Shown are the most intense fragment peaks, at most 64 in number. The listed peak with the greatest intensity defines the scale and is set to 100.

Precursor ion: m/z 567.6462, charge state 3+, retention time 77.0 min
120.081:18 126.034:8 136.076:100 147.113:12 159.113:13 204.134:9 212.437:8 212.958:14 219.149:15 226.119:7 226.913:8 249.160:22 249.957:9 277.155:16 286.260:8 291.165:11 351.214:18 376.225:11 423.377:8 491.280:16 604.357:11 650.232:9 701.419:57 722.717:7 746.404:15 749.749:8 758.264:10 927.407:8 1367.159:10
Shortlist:
1) YIVFVTNYPLTVSGK (prob. 0.99)
PTMs: none | Molecular formula: C82H125N17O22 | Theoretical neutral mass: 1699.9185 Da | Mass error: -1.0 ppm | Explained intensity: 65% | Bond coverage: 8 of 14 | Protein match: Medium-chain acyl-CoA ligase ACSF2, mitochondrial (ACSF2, Q17QJ1) | Position in protein: 585-599 | Protein's organism: Bos taurus | Order taken from the database: Y1-I2, F4-Y8, T11-V12
Peaks accounted for: 147.113 -> y1 | 204.134 -> y2 | 291.165 -> y3 | 491.280 -> y5 | 604.357 -> y6 | 701.419 -> y7 | 351.214 -> y7²⁺ | 277.155 -> b2 | 376.225 -> b3 | 249.160 -> a2 | 120.081 -> immonium F | 136.076 -> immonium Y

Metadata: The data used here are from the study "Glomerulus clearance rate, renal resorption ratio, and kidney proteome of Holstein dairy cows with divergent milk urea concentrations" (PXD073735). Organism: Bos taurus. The sample: strain: German Holstein; material: kidney cortex and medulla; medium: total mixed ration, 15% crude protein. Proteolytic enzyme: trypsin. The instrument in this experiment was Q Exactive HF.